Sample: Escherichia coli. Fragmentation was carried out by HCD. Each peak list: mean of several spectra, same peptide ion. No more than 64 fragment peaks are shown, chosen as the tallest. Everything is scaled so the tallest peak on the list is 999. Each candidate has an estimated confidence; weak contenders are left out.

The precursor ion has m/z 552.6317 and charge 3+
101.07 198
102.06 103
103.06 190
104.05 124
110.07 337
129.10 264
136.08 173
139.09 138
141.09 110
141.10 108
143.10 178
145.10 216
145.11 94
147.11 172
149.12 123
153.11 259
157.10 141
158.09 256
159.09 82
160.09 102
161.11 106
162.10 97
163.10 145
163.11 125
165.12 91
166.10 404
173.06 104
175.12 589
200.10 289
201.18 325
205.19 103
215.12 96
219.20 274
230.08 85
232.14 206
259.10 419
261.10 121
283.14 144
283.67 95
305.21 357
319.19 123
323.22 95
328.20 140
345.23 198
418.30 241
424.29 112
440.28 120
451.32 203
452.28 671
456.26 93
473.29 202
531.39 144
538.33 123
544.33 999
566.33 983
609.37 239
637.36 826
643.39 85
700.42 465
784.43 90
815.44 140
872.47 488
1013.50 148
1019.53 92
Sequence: [iTRAQ8plex]-FNAFGDGVAQLGR
Probability correct: 99%
Alternatives: none close
Modifications: an iTRAQ 8-plex tag on the N-terminus
Elemental formula: C67[13C]7H114N21[15N]O21
Theoretical neutral mass: 1654.8734 Da
Share of listed intensity explained: 60%
Protein's organism: Escherichia coli
What each peak is:
101.07: imm. Q
129.10: internal-GV-28
157.10: internal-GV
158.09: y1-17
173.06: internal-GD
175.12: y1
200.10: internal-AQ
215.12: y2-17
230.08: internal-GDG
232.14: y2
305.21: whole tag
328.20: y3-17
345.23: y3
424.29: a1
452.28: b1
456.26: y4-17
473.29: y4
538.33: a2
544.33: y5
566.33: b2
609.37: a3
637.36: b3
643.39: y6
700.42: y7
784.43: b4
815.44: y8
872.47: y9
1013.50: b7
1019.53: y10